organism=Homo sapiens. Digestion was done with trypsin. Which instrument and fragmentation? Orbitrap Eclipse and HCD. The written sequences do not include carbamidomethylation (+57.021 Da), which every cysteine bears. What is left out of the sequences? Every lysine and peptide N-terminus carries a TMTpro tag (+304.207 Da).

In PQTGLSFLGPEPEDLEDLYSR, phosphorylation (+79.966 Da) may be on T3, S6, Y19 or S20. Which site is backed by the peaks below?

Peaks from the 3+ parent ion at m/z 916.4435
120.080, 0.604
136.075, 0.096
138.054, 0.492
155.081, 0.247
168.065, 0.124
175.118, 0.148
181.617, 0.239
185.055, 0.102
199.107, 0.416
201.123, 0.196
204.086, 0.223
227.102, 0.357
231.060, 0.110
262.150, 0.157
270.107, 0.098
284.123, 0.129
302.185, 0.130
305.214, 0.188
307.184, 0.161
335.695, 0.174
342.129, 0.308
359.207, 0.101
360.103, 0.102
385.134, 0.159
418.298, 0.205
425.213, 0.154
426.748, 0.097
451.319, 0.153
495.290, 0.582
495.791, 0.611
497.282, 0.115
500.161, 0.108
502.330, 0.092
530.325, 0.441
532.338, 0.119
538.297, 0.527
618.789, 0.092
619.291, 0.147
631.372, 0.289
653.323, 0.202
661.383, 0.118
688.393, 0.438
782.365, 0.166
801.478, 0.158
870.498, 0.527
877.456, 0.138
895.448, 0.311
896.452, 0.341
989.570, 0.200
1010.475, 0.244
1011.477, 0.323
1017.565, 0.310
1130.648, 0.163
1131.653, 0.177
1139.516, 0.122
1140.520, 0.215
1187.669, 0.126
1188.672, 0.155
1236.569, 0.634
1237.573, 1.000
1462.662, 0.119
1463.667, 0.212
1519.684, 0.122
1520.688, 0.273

What is seen for b3 at 631.372, b4 at 688.393 and b5 at 801.478 fits S6 and does not fit T3. Judged by y4 at 538.297, y7 at 895.448 and y10 at 1236.569, the fit is to S6 and not to Y19. It is S6, and not S20, that fits y4 at 538.297, y7 at 895.448 and y10 at 1236.569. Answer: S6 (PQTGLS[Phospho]FLGPEPEDLEDLYSR).

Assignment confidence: 0.99
What each peak is:
y1	175.118
y2	262.150
y3	425.213
y4	538.297
y5	653.323
y6	782.365
y7	895.448
y8	1010.475
y9	1139.516
y10	1236.569
y10(2+)	618.789
y12	1462.662
y13	1519.684
b2	530.325
b3	631.372
b4	688.393
b5	801.478
b6-H3PO4	870.498
b7-H3PO4	1017.565
b8-H3PO4	1130.648
b9-H3PO4	1187.669
a2	502.330
int(GP)	155.081
int(PE-CO)	199.107
int(PE)	227.102
int(GPE)	284.123
int(PED)	342.129
immonium F	120.080
immonium Y	136.075
whole tag	305.214
y7 isotope	896.452
b8-H3PO4 isotope	1131.653
b9-H3PO4 isotope	1188.672